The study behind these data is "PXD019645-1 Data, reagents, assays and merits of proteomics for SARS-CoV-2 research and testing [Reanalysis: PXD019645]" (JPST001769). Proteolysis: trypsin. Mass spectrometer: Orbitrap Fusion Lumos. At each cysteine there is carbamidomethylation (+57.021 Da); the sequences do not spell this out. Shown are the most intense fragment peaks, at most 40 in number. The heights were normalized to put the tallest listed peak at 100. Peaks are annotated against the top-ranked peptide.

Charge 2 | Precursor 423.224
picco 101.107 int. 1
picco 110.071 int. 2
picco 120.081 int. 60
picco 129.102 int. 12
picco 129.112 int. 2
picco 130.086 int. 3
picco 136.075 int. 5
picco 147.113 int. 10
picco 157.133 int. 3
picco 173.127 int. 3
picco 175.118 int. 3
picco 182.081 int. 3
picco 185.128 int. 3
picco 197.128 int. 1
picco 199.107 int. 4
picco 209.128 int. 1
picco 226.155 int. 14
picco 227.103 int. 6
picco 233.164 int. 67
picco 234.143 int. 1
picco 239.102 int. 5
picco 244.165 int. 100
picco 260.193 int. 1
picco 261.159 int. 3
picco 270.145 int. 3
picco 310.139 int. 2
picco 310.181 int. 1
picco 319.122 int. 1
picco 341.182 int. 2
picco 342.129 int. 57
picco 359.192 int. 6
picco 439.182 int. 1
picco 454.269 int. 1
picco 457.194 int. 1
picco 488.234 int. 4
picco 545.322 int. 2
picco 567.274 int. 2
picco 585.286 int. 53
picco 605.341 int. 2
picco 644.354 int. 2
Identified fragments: imm. K 101.107; imm. F 120.081; y1-H2O 129.102; y1-NH3 130.086; y1 147.113; int PE-CO 199.107; y2-H2O 226.155; int PE 227.103; a2 233.164; y2 244.165; b2 261.159; y3-H2O 341.182; int PED 342.129; y3 359.192; int PEDP 439.182; y4 488.234; y5-H2O 567.274; y5 585.286
Match: FIPEDPK
Estimated probability: 0.98
Molecular formula: C40H60N8O12; Theoretical neutral mass: 844.4331 Da; Matched intensity: 89%; Backbone bonds with an ion: 5 of 6; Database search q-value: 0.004; Precursor neutral mass: 844.433 Da